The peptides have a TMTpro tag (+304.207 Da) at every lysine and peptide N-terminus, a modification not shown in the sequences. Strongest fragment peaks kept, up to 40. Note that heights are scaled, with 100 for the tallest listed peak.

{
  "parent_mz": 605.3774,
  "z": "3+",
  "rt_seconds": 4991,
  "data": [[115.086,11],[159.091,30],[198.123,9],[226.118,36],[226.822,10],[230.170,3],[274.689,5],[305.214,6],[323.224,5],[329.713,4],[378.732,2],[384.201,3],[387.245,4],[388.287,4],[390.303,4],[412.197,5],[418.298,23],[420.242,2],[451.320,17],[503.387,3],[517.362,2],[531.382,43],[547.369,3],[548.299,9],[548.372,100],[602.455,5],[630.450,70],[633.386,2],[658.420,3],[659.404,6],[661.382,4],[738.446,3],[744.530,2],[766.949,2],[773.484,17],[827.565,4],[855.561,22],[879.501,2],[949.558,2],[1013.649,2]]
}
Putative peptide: LIVPQWPQPK
Reliability: high
Mods: only the fixed ones
Formula: C75[13C]14H142N16[15N]4O19
Theoretical neutral mass: 1813.1111 Da
Precursor mass error: -0.4 ppm
Explained intensity: 85%
Residues the ladder does not order: P4-Q5, P7-Q8
Labelled peaks: 159.091 -> imm W, 198.123 -> int(PQ-CO), 226.118 -> int(PQ), 274.689 -> y2++, 305.214 -> cleaved tag, 378.732 -> y4-NH3++, 387.245 -> y4++, 390.303 -> a1+, 412.197 -> int(PQW), 418.298 -> b1+, 451.320 -> y1+, 503.387 -> a2+, 531.382 -> b2+, 548.372 -> y2+, 602.455 -> a3+, 630.450 -> b3+, 658.420 -> y3-H2O+, 659.404 -> y3-NH3+, 773.484 -> y4+, 827.565 -> a5+, 855.561 -> b5+

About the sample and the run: The proteins underwent trypsin digestion. Instrument of acquisition: Orbitrap Fusion Lumos.